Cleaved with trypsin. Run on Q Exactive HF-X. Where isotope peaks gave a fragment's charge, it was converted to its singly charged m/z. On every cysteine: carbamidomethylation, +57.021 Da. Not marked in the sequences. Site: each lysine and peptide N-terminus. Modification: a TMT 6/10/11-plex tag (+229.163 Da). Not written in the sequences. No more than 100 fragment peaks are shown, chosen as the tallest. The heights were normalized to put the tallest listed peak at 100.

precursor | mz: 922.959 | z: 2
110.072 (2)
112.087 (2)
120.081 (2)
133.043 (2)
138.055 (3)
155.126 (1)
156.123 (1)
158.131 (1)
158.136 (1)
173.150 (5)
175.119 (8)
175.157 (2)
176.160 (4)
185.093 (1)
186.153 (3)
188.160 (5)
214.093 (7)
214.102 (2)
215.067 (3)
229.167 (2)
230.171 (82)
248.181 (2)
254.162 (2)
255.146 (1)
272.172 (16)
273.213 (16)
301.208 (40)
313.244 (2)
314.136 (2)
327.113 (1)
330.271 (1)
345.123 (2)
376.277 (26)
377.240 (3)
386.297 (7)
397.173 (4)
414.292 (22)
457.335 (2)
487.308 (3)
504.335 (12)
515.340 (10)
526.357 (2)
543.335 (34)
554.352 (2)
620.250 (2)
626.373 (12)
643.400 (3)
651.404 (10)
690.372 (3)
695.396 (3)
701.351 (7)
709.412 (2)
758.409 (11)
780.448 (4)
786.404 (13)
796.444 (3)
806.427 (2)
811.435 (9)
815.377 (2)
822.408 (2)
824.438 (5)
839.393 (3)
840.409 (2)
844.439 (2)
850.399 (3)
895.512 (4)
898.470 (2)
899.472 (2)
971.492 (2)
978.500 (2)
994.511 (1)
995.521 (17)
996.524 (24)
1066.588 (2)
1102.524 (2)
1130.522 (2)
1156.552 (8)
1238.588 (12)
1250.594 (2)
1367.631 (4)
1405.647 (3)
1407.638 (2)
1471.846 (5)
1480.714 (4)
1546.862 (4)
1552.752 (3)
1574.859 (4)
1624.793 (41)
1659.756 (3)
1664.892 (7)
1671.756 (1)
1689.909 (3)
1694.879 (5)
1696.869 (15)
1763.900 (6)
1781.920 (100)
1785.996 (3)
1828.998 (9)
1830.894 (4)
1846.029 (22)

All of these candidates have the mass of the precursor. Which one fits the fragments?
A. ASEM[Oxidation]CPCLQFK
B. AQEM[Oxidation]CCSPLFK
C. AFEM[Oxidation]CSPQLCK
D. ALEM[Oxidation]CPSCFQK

Chosen: D (ALEM[Oxidation]CPSCFQK). Matched ions (b and y): 3 for A, 2 for B, 2 for C and 11 for D.

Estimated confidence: confident
Marked peaks:
120.081,imm(F)
133.043,imm(C(cam))
230.171,intact tag
273.213,a1
301.208,b1
327.113,internal-CPS-H2O
345.123,internal-CPS
376.277,y1
386.297,a2
414.292,b2
487.308,y2-NH3
504.335,y2
515.340,a3
543.335,b3
620.250,internal-PSCFQ
626.373,b4-CH4SO
651.404,y3
690.372,b4
786.404,b5-CH4SO
811.435,y4
822.408,a5
850.399,b5
898.470,y5
978.500,y6-NH3
995.521,y6
1130.522,b8-CH4SO
1238.588,y8-CH4SO
1367.631,y9-CH4SO
1405.647,b10-CH4SO
1480.714,y10-CH4SO